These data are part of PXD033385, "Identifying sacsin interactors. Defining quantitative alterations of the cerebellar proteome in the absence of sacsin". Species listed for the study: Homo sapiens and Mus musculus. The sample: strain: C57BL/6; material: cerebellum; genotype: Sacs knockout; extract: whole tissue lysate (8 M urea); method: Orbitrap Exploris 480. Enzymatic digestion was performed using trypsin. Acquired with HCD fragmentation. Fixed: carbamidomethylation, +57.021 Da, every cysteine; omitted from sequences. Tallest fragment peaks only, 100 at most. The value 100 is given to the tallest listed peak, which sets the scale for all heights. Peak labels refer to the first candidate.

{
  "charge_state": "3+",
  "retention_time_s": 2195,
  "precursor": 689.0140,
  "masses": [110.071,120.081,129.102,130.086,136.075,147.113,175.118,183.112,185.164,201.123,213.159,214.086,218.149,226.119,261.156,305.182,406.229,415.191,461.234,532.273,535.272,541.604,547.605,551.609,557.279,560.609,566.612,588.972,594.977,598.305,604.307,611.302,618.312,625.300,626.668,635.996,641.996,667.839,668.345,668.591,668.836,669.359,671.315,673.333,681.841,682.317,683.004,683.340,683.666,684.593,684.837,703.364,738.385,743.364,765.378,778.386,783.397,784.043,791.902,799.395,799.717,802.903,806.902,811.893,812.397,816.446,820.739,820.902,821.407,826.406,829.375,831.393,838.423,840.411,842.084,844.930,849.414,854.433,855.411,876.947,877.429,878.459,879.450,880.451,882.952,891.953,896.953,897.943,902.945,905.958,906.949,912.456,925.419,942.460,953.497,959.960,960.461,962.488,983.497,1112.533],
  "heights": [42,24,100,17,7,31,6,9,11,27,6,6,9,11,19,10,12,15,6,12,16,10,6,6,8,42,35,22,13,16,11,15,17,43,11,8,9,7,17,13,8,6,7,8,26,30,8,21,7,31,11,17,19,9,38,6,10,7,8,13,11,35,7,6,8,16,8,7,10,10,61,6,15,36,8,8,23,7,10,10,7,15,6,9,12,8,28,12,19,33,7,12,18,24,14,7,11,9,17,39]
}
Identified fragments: [(147.11, "y1+"), (261.16, "y2+"), (461.23, "y4+"), (703.36, "y6+"), (816.45, "y7+"), (953.50, "y8+"), (669.36, "b6+"), (983.50, "b9+"), (1112.53, "b10+"), (625.30, "b11++"), (681.84, "b12++"), (738.39, "b13++"), (802.90, "b14++"), (838.42, "b15++"), (902.95, "b16++"), (959.96, "b17++"), (129.10, "y1-H2O+"), (130.09, "y1-NH3+"), (673.33, "b12-NH3++"), (683.00, "precursor-H2O+++"), (683.34, "precursor-NH3+++"), (110.07, "H immonium"), (960.46, "b17++ 13C")]
Candidate peptides:
* LGLRNDNAEEHLLEAENK - confident
Calculated mass: 2064.0236 Da
Cleavages seen: 10 of 17
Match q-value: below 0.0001
Species: Mus musculus
Order not shown by the fragments: L1-D6, N7-E9